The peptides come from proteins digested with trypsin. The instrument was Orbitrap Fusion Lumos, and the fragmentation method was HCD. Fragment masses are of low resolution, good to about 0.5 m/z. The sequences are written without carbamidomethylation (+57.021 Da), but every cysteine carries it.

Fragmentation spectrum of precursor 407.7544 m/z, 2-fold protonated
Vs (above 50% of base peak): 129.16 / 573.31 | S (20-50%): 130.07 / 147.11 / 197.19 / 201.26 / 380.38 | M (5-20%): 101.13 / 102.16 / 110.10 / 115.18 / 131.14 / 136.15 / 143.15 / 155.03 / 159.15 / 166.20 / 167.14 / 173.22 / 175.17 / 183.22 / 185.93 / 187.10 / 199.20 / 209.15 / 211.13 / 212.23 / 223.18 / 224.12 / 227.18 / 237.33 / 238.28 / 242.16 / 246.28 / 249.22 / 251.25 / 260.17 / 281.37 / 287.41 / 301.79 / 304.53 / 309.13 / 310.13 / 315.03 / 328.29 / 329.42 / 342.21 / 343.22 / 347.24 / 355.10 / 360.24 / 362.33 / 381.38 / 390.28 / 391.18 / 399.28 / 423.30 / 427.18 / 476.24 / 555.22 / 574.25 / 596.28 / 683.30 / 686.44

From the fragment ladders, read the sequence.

The neutral mass is 813.494 Da for the 2+ precursor at m/z 407.7544.

y series, C-terminal residue first, counted from water plus a proton (19.018):
y1 147.11: +128.09 = K/Q
y2 246.28: +99.17 = V
y3 347.24: +100.96 = T
y4 476.24: +129.00 = E
y5 573.31: +97.07 = P
y6 686.44: +113.13 = L/I
Final y -> MH+: 128.06 = K/Q

Assigned peptide KIPETVK, theoretical mass 813.496 Da. These steps cannot tell L from I or K from Q.

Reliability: 99%
Ion assignments:
a1	101.13
y1-H2O	129.16
y1	147.11
b2	242.16
y2	246.28
y3	347.24
y4	476.24
y5	573.31
y5 iso1	574.25
y6	686.44